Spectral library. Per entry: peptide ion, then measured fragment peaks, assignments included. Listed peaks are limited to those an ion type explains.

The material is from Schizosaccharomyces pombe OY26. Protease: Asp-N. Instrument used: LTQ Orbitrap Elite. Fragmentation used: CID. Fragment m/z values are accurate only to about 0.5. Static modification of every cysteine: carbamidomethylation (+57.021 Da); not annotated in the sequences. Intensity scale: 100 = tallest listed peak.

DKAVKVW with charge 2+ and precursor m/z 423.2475
159.1 5 = imm(W); 187.1 7 = y1-H2O; 205.1 25 = y1; 226.1 51 = b2-H2O; 244.1 16 = b2;
297.2 13 = b3-H2O; 304.2 16 = y2; 315.1 20 = b3; 365.9 100 = y6++; 432.3 16 = y3;
531.3 41 = y4; 532.4 12 = y4 M+1; 542.3 7 = b5; 602.4 99 = y5; 603.4 26 = y5 M+1;
623.4 14 = b6-H2O; 641.4 24 = b6; 642.4 7 = b6 M+1
Posterior probability: 99%

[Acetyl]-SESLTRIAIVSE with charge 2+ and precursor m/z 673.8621
235.1 36 = y2; 334.2 12 = y3; 447.4 13 = y4; 557.1 36 = b10++; 811.3 17 = b7-H2O;
829.4 10 = b7; 900.5 40 = b8; 1013.5 57 = b9; 1112.5 100 = b10
Posterior probability: 98%

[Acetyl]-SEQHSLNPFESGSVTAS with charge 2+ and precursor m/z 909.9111
706.4 15 = b6-H2O; 724.4 12 = b6; 821.8 31 = b15++; 838.4 100 = b7; 839.3 25 = b7 M+1;
981.4 42 = y10; 1082.6 9 = b9; 1095.5 10 = y11; 1211.7 58 = b10; 1298.6 9 = b11;
1442.6 10 = b13; 1541.6 83 = b14
Posterior probability: 99%

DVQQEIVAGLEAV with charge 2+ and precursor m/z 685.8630
300.2 4 = y3-H2O; 343.3 2 = b3; 431.4 3 = y4; 470.2 10 = y5-H2O; 471.4 4 = y5-H2O M+1;
488.5 10 = y5; 541.4 7 = y6-H2O; 559.3 30 = y6; 600.2 24 = b5; 658.4 98 = y7;
695.4 8 = b6-H2O; 713.4 100 = b6; 771.4 38 = y8; 795.4 3 = b7-NH3; 812.4 48 = b7;
813.5 1 = b7 M+1; 865.6 2 = b8-H2O; 883.4 37 = b8; 884.2 2 = b8 M+1; 940.6 8 = b9;
1028.8 6 = y10; 1053.4 16 = b10; 1182.6 12 = b11; 1253.8 3 = b12
Posterior probability: 99%

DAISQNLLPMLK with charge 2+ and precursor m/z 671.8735
260.1 2 = y2; 300.3 4 = b3; 488.3 100 = y4; 489.2 19 = y4 M+1; 579.1 10 = y10++;
601.4 21 = y5; 602.4 4 = y5 M+1; 629.2 2 = b6; 714.5 8 = y6; 715.4 4 = y6 M+1;
724.3 5 = b7-H2O; 725.3 9 = b7-NH3; 742.3 15 = b7; 743.4 5 = b7 M+1; 828.4 10 = y7;
829.4 4 = y7 M+1; 837.4 7 = b8-H2O; 838.4 16 = b8-NH3; 839.4 5 = b8-NH3 M+1; 855.4 39 = b8;
856.4 12 = b8 M+1; 956.5 4 = y8; 1043.6 21 = y9; 1044.6 8 = y9 M+1
Posterior probability: 99%

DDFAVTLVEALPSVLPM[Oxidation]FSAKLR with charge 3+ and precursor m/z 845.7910
378.3 3 = b3; 449.2 7 = b4; 450.2 1 = b4 M+1; 548.3 6 = b5; 649.4 4 = b6;
650.3 1 = b6 M+1; 681.7 50 = y12++; 738.2 28 = y13++; 744.4 9 = b7-H2O; 745.4 4 = b7-H2O M+1;
762.4 5 = b7; 773.9 28 = y14++; 861.5 4 = b8; 862.4 2 = b8 M+1; 887.9 80 = y16++;
944.4 26 = y17++; 965.6 6 = y8; 966.7 3 = y8 M+1; 990.5 5 = b9; 991.5 3 = b9 M+1;
995.0 100 = y18++; 1061.5 5 = b10; 1062.5 3 = b10 M+1; 1078.6 3 = y9; 1079.7 8 = y20++;
1174.7 6 = b11; 1175.7 4 = b11 M+1; 1361.8 3 = y12; 1362.9 1 = y12 M+1
Posterior probability: 99%